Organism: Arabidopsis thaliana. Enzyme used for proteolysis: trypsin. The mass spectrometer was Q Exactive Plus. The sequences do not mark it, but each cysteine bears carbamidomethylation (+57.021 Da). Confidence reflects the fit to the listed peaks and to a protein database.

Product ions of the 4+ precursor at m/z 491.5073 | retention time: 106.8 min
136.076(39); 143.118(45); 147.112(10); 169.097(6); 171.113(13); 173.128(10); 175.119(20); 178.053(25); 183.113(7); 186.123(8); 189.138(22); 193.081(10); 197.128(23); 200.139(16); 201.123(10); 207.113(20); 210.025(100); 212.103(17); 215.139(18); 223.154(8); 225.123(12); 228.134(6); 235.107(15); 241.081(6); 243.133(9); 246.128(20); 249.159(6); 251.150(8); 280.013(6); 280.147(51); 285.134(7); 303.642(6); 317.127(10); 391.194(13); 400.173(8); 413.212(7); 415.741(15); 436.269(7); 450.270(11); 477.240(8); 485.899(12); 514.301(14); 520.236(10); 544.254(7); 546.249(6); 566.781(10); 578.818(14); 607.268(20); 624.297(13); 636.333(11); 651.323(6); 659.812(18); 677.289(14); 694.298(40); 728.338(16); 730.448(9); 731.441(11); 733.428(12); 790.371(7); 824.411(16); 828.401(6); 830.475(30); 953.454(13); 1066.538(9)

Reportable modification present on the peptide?
Modifications to report: none.

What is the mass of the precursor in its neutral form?
Taking the proton mass 1.00728 off the m/z and then multiplying by 4 gives 1962.000 Da.

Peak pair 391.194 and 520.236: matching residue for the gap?
Spacing 129.042 -> glutamate (E), residue mass 129.043.

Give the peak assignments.
175.119 y1 +R, 391.194 y3 +SE, 520.236 y4 +E, 607.268 y5 +S, 694.298 y6 +S, 450.270 b8²⁺, 514.301 b9²⁺ +Q, 578.818 b10²⁺ +E

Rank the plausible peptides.
IKRAESTIQELSSESER [confident]
Likely also present: NIANMVPPFDKVK [z=3] - 147.112 y1, 228.134 b2, 413.212 b4, 544.254 b5, 733.428 y6, 830.475 y7